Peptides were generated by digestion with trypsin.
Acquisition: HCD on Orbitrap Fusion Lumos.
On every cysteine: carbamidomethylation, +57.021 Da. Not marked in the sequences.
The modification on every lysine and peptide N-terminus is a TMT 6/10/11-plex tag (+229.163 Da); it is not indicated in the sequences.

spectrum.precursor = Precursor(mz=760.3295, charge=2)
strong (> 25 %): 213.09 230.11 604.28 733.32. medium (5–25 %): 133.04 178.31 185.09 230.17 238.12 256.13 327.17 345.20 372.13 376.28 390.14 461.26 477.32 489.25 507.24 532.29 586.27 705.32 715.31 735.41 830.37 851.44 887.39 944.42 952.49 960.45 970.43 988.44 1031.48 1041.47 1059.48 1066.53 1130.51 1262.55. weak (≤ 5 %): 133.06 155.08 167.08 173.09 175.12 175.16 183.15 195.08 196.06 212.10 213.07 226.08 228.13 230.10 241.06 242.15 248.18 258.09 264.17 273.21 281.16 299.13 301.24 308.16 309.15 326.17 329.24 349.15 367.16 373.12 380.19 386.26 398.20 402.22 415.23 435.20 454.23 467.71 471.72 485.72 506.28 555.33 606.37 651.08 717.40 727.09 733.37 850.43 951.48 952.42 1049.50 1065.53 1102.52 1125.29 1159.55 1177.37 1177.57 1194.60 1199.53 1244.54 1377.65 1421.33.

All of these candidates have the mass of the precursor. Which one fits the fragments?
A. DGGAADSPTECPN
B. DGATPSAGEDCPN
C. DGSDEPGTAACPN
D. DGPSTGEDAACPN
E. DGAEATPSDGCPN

The answer is DGSDEPGTAACPN, option C.

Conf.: firm, 99%
Fragment assignments: [(230.11, "y2+"), (733.32, "b5+"), (604.28, "b4+"), (213.09, "y2-NH3+"), (705.32, "a5+"), (230.17, "tag ion"), (1059.48, "b9+"), (988.44, "b8+"), (238.12, "internal PGT-H2O"), (887.39, "b7+"), (970.43, "b8-H2O+"), (1130.51, "b10+"), (345.20, "b1+"), (1031.48, "a9+"), (390.14, "y3+"), (960.45, "a8+"), (586.27, "b4-H2O+"), (1041.47, "b9-H2O+"), (715.31, "b5-H2O+"), (372.13, "y3-H2O+"), (133.04, "C(cam) immonium"), (256.13, "internal PGT"), (327.17, "internal PGTA"), (489.25, "b3+"), (461.26, "a3+"), (830.37, "b6+"), (133.06, "y1+"), (1102.52, "a10+"), (373.12, "y3-NH3+"), (212.10, "y2-H2O+"), (398.20, "internal PGTAA"), (155.08, "internal PG"), (402.22, "b2+"), (230.10, "internal CP-CO"), (173.09, "internal TA"), (258.09, "internal CP")]